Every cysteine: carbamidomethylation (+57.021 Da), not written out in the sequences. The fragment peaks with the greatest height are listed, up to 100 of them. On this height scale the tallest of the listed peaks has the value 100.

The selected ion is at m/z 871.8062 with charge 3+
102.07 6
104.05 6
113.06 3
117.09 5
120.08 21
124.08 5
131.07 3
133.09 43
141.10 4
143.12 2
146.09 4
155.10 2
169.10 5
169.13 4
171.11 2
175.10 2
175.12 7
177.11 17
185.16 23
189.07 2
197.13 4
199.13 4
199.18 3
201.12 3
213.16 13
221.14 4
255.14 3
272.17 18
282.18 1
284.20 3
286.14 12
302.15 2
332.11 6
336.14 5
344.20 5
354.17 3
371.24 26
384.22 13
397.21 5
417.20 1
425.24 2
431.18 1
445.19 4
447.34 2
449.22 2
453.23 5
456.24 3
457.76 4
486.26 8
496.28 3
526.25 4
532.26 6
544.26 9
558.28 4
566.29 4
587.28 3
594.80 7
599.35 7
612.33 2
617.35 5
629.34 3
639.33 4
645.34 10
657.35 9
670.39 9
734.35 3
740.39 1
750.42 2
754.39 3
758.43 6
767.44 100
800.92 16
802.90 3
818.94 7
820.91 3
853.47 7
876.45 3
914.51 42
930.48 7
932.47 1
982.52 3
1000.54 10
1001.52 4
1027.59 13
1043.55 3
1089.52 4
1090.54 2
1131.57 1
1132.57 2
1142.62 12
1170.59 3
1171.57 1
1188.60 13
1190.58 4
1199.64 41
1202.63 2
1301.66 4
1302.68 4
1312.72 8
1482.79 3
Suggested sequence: IVTDDLPVFMGLIGDLFPALDVPR
Est. probability: 99%
Mods: none | Protein: Dynein axonemal heavy chain 17 (DNAH17, Q9UFH2) | Location: 2059-2082 | Taxon: Homo sapiens
Marked peaks: imm. M 104.05, imm. F 120.08, internal-PA-CO 141.10, internal-GL-CO 143.12, internal-PA 169.10, internal-PV-CO 169.13, internal-GL 171.11, y1 175.12, a2 185.16, internal-MG 189.07, internal-PV 197.13, internal-VT 201.12, b2 213.16, y2-NH3 255.14, y2 272.17, internal-PAL 282.18, internal-GLI 284.20, internal-IGD 286.14, internal-MGL 302.15, internal-TDD 332.11, internal-FMG 336.14, internal-PVF 344.20, y3 371.24, y7++ 384.22, internal-PALD 397.21, internal-DLPV 425.24, internal-VTDD 431.18, internal-TDDL 445.19, internal-FMGL 449.22, y8++ 457.76, y4 486.26, internal-PALDV 496.28, b5-H2O 526.25, internal-PVFMG 532.26, b5 544.26, y5 599.35, b6-H2O 639.33, internal-PVFMGL 645.34, b6 657.35, y6 670.39, y7-NH3 750.42, b7 754.39, y7 767.44, b8 853.47, y8 914.51, b9-H2O 982.52, b9 1000.54, y9 1027.59, b10 1131.57, y10 1142.62, b11-H2O 1170.59, b11 1188.60, y11 1199.64, b12 1301.66, b12 13C 1302.68, y12 1312.72

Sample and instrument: Sample organism: Homo sapiens. Conditions of this sample: material: ejaculated spermatozoa. Enzymatic digestion was performed using trypsin. The spectra were recorded with HCD fragmentation.